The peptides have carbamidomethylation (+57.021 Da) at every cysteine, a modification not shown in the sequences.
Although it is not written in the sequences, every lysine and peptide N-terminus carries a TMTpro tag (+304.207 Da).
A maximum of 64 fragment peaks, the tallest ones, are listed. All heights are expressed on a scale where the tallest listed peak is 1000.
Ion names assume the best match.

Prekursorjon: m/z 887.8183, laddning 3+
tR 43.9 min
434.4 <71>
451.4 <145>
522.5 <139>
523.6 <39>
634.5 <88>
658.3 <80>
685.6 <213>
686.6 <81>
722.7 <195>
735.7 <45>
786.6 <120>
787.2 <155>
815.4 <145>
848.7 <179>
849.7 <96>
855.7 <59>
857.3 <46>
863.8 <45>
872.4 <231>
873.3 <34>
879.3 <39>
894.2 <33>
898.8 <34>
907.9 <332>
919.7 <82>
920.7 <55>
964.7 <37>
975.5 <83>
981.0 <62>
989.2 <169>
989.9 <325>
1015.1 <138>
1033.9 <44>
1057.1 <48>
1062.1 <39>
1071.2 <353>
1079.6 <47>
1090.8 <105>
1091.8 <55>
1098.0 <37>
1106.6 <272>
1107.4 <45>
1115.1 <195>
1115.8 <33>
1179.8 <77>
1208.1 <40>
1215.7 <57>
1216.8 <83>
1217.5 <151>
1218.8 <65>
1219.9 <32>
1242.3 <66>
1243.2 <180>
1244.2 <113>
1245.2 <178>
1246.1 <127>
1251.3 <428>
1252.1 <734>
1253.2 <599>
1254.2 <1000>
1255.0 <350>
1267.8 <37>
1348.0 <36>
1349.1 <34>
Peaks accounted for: y1 at 451.4 | y2 at 522.5 | y3 at 685.6 | y4 at 848.7 | y5 at 919.7 | y6 at 1033.9 | y7 at 1090.8 | y8 at 1218.8 | y9 at 1348.0 | y13^2 at 1079.6 | b3 at 634.5 | b4 at 735.7 | b7^2 at 722.7 | b8^2 at 786.6 | b9^2 at 815.4 | b10^2 at 872.4 | b11^2 at 907.9 | b12^2 at 989.2 | y2 iso1 at 523.6 | y3 iso1 at 686.6 | y4 iso1 at 849.7 | y5 iso1 at 920.7 | y7 iso1 at 1091.8 | y8 iso1 at 1219.9 | y9 iso1 at 1349.1
Leading candidate: EAETFKEQGNAYYAK - very strong, 99%
Elemental formula: C102[13C]21H188N22[15N]6O36
Calculated monoisotopic mass: 2660.4268 Da
Precursor mass error: +2.4 ppm
Explained intensity: 30%
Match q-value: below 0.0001
Measured neutral mass: 2660.433 Da
Stretches of unproven order: E1-A2, F5-K6

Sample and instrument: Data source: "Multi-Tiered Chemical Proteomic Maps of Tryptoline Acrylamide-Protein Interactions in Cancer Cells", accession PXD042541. The sample comes from Homo sapiens. Enzyme used for proteolysis: trypsin. The spectra were recorded with CID fragmentation. Fragment tolerance: 0.5 m/z.